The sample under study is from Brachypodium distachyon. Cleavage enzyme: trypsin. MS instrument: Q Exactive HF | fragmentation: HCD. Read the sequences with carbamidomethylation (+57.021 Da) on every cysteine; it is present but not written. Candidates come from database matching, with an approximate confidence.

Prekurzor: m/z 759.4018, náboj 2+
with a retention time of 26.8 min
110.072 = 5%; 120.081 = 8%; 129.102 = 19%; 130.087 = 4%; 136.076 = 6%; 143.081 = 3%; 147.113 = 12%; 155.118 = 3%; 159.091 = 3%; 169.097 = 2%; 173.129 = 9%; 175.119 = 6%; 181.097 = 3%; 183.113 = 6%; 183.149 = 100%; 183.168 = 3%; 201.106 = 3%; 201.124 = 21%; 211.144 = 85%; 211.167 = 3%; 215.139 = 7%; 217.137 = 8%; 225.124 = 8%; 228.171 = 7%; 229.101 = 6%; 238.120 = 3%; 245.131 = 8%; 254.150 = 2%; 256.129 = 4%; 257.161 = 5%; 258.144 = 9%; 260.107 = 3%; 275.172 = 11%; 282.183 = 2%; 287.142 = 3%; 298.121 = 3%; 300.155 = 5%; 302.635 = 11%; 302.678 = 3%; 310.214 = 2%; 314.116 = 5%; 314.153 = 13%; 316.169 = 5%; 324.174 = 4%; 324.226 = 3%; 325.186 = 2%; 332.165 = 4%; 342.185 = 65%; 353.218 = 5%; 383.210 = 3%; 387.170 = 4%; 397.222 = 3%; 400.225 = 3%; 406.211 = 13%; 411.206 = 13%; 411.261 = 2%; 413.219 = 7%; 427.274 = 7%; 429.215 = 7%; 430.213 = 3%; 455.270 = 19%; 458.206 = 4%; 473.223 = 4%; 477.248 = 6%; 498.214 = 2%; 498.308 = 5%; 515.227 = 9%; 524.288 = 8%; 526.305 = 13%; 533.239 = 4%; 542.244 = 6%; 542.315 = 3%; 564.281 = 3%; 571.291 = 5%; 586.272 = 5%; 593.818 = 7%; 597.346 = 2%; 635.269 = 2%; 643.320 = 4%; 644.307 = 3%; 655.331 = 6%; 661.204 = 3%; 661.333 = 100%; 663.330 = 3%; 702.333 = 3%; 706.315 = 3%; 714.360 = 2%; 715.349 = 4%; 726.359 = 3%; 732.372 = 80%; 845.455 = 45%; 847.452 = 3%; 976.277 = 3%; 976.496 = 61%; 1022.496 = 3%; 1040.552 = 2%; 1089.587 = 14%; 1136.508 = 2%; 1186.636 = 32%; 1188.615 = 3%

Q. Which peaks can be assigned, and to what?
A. 129.10 = y1-H2O; 130.09 = y1-NH3; 147.11 = y1; 169.10 = internal AP; 173.13 = a2; 183.11 = b2-H2O; 183.15 = internal PI-CO; 201.11 = internal MP-CO; 201.12 = b2; 211.14 = internal PI; 217.14 = internal IM-CO; 229.10 = internal MP; 238.12 = internal APS-H2O; 245.13 = internal IM; 256.13 = internal APS; 257.16 = y2-H2O; 258.14 = y2-NH3; 260.11 = internal MQ; 275.17 = y2; 282.18 = internal IAP; 314.15 = b3-H2O; 316.17 = internal MIA; 332.17 = b3; 342.19 = internal MPI; 387.17 = internal PSAM; 406.21 = y3; 411.21 = b4-H2O; 413.22 = internal MIAP; 429.22 = b4; 455.27 = internal PIMI; 473.22 = internal MPIM; 477.25 = y4; 515.23 = internal PSAMQ; 524.29 = b5-H2O; 526.31 = internal PIMIA; 564.28 = y5; 593.82 = y11++; 643.32 = y6-H2O; 644.31 = y6-NH3; 655.33 = b6-H2O; 661.33 = y6; 714.36 = y7-H2O; 715.35 = y7-NH3; 732.37 = y7; 845.46 = y8; 976.50 = y9; 1089.59 = y10; 1186.64 = y11

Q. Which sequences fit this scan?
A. LSMPIMIAPSAMQK, high

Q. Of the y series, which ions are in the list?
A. y1, y2, y3, y4, y5, y6, y7, y8, y9, y10 and y11.

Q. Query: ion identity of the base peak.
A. The peak at m/z 661.333 is assigned to y6, which represents the last 6 residues (PSAMQK), charge 1+.

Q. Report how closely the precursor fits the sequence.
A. Error in ppm: +4.9 (calculated m/z 759.3981).